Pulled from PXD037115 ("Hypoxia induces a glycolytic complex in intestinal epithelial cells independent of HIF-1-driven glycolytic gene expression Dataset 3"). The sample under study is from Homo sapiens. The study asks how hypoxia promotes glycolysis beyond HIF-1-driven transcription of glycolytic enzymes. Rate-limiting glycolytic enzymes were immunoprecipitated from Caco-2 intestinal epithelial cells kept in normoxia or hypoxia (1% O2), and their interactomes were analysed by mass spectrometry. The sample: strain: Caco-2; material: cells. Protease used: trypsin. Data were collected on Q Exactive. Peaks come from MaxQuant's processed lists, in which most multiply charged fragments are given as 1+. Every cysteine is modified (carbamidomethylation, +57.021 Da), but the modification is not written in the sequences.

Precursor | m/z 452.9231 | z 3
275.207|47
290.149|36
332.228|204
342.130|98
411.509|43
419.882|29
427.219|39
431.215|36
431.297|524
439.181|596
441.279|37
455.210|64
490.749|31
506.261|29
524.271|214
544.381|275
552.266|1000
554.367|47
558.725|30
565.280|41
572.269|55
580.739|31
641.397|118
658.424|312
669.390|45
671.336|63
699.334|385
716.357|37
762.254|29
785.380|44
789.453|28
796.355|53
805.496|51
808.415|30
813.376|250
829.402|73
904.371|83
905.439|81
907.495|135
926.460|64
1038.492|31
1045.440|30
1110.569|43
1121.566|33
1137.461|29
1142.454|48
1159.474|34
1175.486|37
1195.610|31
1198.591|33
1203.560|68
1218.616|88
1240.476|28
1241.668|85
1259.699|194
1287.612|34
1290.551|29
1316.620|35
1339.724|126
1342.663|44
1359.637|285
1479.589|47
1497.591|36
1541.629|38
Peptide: PPEDIFNLVGKK
Certainty: 0.99
Mods: none
Calculated mass: 1355.7449 Da
Source protein: N-acetylneuraminate-9-phosphate synthase (NANS, Q9NR45)
Protein positions: 323-334
Protein's organism: Homo sapiens
Residues the ladder does not order: P2-D4
Annotated peaks:
* 275.207 = y2
* 332.228 = y3
* 342.130 = int(PED)
* 431.297 = y4
* 439.181 = b4
* 455.210 = int(PEDI)
* 524.271 = a5
* 544.381 = y5
* 552.266 = b5
* 641.397 = y6-NH3
* 658.424 = y6
* 671.336 = a6
* 699.334 = b6
* 785.380 = a7
* 796.355 = b7-NH3
* 805.496 = y7
* 813.376 = b7
* 926.460 = b8
* 1259.699 = y11